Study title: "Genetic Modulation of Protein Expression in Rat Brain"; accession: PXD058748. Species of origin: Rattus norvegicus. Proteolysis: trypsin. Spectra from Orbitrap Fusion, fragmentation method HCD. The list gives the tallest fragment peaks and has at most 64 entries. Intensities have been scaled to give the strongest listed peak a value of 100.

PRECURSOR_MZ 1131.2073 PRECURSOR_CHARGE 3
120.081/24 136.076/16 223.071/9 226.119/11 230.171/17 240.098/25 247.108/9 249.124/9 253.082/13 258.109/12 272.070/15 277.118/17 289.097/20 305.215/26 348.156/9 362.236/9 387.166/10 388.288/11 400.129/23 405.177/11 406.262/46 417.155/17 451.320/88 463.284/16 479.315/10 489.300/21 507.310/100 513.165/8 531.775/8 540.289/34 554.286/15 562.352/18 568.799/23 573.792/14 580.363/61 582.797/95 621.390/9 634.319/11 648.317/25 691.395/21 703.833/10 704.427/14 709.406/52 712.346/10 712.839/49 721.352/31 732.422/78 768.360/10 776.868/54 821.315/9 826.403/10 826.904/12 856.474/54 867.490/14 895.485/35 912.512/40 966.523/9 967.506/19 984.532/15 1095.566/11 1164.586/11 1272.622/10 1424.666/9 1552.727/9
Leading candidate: [TMTpro]-TTPQYM[Oxidation]EGMEQVFEQC[Carbamidomethyl]QQFEEK[TMTpro]
ID confidence: 50%
Also possible: [TMTpro]-TTPQYMEGM[Oxidation]EQVFEQC[Carbamidomethyl]QQFEEK[TMTpro] (40%)
Positional isomers that this scan does not fully resolve.
From protein: Protein kinase C and casein kinase substrate in neurons protein 1 (Pacsin1, Q9Z0W5)
Peaks accounted for for the leading candidate: 507.31 b(2), 451.32 y(1), 732.42 b(4), 580.36 y(2), 856.47 y(4), 709.41 y(3), 406.26 b(1), 895.49 b(5), 305.22 whole tag, 240.10 int(EQ-H2O), 120.08 immonium F, 489.30 b(2)-H2O, 691.40 y(3)-H2O, 289.10 int(QC[Carbamidomethyl]), 967.51 y(5)-NH3, 562.35 y(2)-H2O, 277.12 int(FE), 417.16 int(QC[Carbamidomethyl]Q), 136.08 immonium Y, 984.53 y(5), 704.43 a(4), 867.49 a(5), 258.11 int(EQ), 405.18 int(FEQ), 1164.59 b(8)-CH4SO, 226.12 int(PQ), 1095.57 y(6)-NH3, 387.17 int(FEQ-H2O), 479.32 a(2), 1272.62 y(7), 966.52 y(5)-H2O, 249.12 int(FE-CO), 1424.67 b(10)-CH4SO, 1552.73 b(11)-CH4SO